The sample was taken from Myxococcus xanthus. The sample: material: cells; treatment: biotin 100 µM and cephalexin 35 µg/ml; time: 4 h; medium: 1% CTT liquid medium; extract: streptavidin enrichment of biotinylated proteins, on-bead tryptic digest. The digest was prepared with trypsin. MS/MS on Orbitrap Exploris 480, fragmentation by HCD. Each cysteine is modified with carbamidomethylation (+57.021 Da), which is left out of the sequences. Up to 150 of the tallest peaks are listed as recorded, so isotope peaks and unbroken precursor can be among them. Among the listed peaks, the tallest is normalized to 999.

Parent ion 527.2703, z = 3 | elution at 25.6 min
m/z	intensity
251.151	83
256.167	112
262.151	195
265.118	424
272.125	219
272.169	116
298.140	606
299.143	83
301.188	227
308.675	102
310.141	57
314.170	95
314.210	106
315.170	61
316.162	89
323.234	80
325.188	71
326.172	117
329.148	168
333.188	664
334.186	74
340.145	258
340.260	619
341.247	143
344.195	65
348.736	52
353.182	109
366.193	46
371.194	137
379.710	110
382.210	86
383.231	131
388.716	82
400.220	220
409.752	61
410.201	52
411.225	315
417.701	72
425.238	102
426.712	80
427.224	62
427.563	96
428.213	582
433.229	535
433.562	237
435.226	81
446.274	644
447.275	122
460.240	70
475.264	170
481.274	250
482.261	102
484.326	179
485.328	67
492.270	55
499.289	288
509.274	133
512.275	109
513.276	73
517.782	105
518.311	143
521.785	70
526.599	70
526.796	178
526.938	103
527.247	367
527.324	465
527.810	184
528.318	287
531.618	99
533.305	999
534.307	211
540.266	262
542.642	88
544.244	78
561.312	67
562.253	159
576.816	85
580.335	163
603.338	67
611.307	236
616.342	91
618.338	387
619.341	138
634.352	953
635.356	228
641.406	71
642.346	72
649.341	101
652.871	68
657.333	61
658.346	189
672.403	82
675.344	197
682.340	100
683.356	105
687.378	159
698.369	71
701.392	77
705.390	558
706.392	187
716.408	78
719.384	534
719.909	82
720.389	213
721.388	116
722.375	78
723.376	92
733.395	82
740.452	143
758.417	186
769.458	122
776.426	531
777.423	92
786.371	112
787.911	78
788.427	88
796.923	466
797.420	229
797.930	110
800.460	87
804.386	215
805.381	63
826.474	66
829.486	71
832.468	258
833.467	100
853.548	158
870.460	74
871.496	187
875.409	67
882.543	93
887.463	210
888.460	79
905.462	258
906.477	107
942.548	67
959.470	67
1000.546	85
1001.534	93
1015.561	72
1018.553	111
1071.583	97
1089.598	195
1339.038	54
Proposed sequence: YTPEALEAATSLASR (very high)
Chemical formula: C68H110N18O25 | Calculated monoisotopic mass: 1578.7890 Da | Bonds covered: 11 of 14 | Protein: ATP-dependent Clp protease ATP-binding subunit (HNV28_15470, A0A7Y4MR74) | Position in protein: 284-298 | Precursor neutral mass: 1578.789 Da
Assigned peaks:
262.151 y2
265.118 b2
272.125 int(EAA)
298.140 int(PEA)
299.143 int(PEA) 13C
308.675 y6-18(2+)
314.170 int(EAL)
316.162 y3-17
333.188 y3
344.195 y7-18(2+)
379.710 y8-18(2+)
388.716 y8(2+)
411.225 int(PEAL)
446.274 y4
447.275 y4 13C
533.305 y5
534.307 y5 13C
540.266 int(PEALE)
544.244 b5-18
562.253 b5
611.307 int(PEALEA)
616.342 y6-18
634.352 y6
635.356 y6 13C
649.341 y13-18(2+)
658.346 y13(2+)
687.378 y7-18
705.390 y7
706.392 y7 13C
758.417 y8-18
776.426 y8
777.423 y8 13C
786.371 b7-18
804.386 b7
875.409 b8
887.463 y9-18
888.460 y9-18 13C
905.462 y9
1000.546 y10-18
1001.534 y10-17
1018.553 y10
1071.583 y11-18
1089.598 y11